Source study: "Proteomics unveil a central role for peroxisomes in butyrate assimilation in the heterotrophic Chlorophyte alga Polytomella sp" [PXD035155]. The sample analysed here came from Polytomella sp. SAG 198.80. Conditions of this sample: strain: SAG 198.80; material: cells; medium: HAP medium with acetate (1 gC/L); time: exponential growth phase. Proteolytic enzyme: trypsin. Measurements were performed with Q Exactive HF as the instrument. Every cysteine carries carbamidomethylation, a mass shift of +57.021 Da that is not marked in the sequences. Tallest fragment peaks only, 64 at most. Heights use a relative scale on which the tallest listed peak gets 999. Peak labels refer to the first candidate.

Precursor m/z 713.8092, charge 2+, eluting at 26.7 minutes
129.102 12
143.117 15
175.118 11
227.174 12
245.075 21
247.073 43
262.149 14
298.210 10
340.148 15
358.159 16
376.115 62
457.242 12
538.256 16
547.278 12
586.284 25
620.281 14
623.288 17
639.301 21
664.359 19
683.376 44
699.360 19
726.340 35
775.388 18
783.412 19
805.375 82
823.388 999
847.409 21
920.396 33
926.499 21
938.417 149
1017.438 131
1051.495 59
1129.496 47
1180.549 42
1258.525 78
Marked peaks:
m/z 175.118: y1 +R
m/z 262.149: y2 +S
m/z 538.256: y4 +FE
m/z 639.301: y5 +T
m/z 726.340: y6 +S
m/z 823.388: y7 +P
m/z 938.417: y8 +D
m/z 1051.495: y9 +L
m/z 1180.549: y10 +E
m/z 247.073: b2 +MD
m/z 376.115: b3 +E
m/z 805.375: y7-H2O
m/z 920.396: y8-H2O
m/z 245.075: internal DE
m/z 340.148: internal DEL-H2O
m/z 358.159: internal DEL
Assignment: MDELDPSTFESR
Confidence: near certain
Modifications: none; Monoisotopic mass: 1425.6082 Da; Precursor mass error: -3.1 ppm; Matched intensity: 75%; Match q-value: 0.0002; Source protein: ABC transporter domain-containing protein (PPAR00522_LOCUS490, A0A7S0UP19); Precursor neutral mass: 1425.604 Da